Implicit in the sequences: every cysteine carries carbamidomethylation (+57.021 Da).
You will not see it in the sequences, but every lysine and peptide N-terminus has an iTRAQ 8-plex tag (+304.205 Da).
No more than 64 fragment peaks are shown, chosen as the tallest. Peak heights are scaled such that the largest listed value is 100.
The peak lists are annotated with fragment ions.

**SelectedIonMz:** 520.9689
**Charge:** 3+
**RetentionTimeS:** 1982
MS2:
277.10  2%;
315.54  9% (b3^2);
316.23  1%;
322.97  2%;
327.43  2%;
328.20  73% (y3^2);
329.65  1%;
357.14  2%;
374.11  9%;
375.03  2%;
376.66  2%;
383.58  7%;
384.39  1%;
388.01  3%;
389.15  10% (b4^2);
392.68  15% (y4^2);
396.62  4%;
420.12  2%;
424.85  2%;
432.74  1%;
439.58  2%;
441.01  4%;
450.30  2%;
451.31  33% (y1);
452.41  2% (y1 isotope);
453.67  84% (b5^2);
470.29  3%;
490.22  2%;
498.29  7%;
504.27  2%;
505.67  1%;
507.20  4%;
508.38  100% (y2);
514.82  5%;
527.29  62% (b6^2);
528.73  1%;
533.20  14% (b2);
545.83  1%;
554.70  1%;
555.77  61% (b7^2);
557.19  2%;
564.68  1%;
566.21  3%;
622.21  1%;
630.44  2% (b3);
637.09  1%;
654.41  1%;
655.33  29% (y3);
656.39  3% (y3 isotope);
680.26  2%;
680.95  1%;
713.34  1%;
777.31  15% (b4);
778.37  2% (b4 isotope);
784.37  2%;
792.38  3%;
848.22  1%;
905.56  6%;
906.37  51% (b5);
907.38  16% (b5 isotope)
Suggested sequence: DLPFEFGK, 99%
Calculated mass: 1559.8809 Da; Precursor mass error: +2.5 ppm; Precursor neutral mass: 1559.885 Da

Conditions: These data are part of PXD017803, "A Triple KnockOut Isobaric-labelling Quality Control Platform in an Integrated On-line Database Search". Sample organism: Saccharomyces cerevisiae. Digestion of the proteins employed trypsin. Method used for fragmentation: CID. Fragment masses are of low resolution, good to about 0.5 m/z.